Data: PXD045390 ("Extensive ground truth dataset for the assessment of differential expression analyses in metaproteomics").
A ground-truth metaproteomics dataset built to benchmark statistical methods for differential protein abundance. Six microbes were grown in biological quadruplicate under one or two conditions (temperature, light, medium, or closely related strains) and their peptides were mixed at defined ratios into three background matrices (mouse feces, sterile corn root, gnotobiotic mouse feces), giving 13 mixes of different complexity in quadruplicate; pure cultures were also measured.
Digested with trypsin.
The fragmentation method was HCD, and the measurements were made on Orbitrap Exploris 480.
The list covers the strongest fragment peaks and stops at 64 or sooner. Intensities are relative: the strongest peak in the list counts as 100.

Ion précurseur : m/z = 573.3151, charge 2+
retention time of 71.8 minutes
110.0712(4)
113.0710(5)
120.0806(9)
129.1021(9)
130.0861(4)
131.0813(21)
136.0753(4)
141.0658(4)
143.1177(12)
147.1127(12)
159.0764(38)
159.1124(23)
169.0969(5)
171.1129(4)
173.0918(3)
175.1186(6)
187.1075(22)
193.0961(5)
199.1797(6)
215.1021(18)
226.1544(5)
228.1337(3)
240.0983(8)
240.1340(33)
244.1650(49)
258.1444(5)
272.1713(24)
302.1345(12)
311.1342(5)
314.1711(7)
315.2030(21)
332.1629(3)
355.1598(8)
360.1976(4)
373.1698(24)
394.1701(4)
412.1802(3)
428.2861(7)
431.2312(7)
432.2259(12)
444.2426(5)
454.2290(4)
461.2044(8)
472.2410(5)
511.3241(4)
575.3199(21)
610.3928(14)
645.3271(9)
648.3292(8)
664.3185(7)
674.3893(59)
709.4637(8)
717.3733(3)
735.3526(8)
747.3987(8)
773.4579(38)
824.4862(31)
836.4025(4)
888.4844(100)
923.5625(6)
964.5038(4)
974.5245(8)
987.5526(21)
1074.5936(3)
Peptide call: ASVDVVM[Oxidation]IAPK (0.99)
Mods: oxidation on M7
Theoretical neutral mass: 1144.6162 Da
Explained intensity: 78%
Bonds covered: 10 of 10
Order taken from the database: none
Assigned peaks: {"y1-H2O": 129.1021, "y1-NH3": 130.0861, "a2": 131.0813, "b2-H2O": 141.0658, "y1": 147.1127, "b2": 159.0764, "internal SV-CO": 159.1124, "internal AP": 169.0969, "internal SV": 187.1075, "internal VD": 215.1021, "y2-H2O": 226.1544, "b3-H2O": 240.1340, "y2": 244.1650, "b3": 258.1444, "internal SVD": 302.1345, "internal VDV": 314.1711, "y3": 315.2030, "internal M[Oxidation]IA": 332.1629, "b4-H2O": 355.1598, "internal VM[Oxidation]I": 360.1976, "b4": 373.1698, "y4": 428.2861, "internal VM[Oxidation]IA": 431.2312, "a5": 444.2426, "b5-H2O": 454.2290, "internal DVVM[Oxidation]": 461.2044, "b5": 472.2410, "y5-CH4SO": 511.3241, "y5": 575.3199, "y6-CH4SO": 610.3928, "y6": 674.3893, "y7-CH4SO": 709.4637, "y7": 773.4579, "y8-CH4SO": 824.4862, "y8": 888.4844, "y9": 987.5526, "y10": 1074.5936}